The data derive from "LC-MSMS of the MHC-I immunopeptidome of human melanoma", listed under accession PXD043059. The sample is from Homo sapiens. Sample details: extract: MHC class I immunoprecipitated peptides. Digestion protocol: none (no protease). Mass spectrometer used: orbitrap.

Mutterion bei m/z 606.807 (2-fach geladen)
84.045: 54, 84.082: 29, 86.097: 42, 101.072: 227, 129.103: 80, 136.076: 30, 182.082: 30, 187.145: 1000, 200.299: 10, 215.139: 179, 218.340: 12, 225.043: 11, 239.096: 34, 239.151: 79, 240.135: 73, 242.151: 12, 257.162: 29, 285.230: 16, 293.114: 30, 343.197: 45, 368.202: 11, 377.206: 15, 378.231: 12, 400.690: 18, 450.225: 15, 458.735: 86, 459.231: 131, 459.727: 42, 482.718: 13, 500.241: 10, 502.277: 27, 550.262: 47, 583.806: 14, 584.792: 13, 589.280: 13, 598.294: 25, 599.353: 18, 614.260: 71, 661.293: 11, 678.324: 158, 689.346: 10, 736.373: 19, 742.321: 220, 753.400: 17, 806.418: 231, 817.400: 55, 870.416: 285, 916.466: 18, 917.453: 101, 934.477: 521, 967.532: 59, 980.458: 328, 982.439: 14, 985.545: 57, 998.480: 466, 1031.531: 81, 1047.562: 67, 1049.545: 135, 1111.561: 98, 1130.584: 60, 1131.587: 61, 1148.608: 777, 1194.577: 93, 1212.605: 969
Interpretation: TIQKQRM[Oxidation]EY
Estimated probability: 0.99
Chemical formula: C51H85N15O17S; Monoisotopic mass: 1211.5969 Da; Intensity explained: 71%; Cleavages seen: 7 of 8; Species: Homo sapiens; Measured neutral mass: 1211.599 Da
Fragment annotation:
187.15 a2
1212.61 precursor
934.48 y7-CH4SO
998.48 y7
980.46 y7-H2O
870.42 y6
806.42 y6-CH4SO
101.07 Imm-Q
742.32 y5
215.14 b2
678.32 y5-CH4SO
1111.56 y8
1031.53 b8
614.26 y4
1047.56 y8-CH4SO
967.53 b8-CH4SO
84.05 Imm-E-H2O
550.26 y4-CH4SO
343.20 b3
86.10 Imm-L/I
136.08 Imm-Y
293.11 y2-H2O
182.08 y1
84.08 Imm-K-NH3
598.29 precursor-NH3 2+
599.35 b5
378.23 b6 2+